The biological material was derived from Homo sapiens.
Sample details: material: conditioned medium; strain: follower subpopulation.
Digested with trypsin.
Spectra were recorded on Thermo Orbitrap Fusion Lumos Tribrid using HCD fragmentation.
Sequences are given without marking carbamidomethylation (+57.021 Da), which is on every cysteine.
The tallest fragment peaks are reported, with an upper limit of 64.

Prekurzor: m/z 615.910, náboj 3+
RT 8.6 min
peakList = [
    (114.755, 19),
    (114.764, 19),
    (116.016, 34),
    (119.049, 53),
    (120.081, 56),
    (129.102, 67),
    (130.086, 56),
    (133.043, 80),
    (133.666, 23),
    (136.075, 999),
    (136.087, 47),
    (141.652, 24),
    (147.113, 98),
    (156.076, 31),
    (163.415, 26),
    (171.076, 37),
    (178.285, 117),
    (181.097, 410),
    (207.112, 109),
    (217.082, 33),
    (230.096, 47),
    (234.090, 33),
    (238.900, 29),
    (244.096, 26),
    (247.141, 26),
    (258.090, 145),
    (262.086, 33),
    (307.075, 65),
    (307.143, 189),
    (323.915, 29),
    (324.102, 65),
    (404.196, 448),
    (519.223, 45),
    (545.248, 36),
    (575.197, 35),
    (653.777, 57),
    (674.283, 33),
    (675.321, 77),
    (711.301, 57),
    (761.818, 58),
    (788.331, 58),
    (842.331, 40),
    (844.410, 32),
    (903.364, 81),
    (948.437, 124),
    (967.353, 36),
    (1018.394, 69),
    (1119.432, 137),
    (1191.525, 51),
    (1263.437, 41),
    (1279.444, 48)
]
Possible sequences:
1) YCTDDNECLRDPCK	near certain
From protein: Latent-transforming growth factor beta-binding protein 2 (LTBP2, Q14767)
Residues: 884-897
Cleavage: one end was not made by the enzyme
Stretches of unproven order: Y1-C2, T3-D4, N6-E7, C8-L9
Labelled peaks:
y1-H2O: 129.102
y1-NH3: 130.086
C(cam) immonium: 133.043
Y immonium: 136.075
y1: 147.113
internal-TD: 217.082
internal-PC-CO: 230.096
internal-CT-CO: 234.090
internal-PC: 258.090
internal-CT: 262.086
y2: 307.143
b2: 324.102
y3: 404.196
y4: 519.223
internal-CLRD: 545.248
y10^2: 653.777
y5: 675.321
y12^2: 761.818
y7: 948.437
y9: 1191.525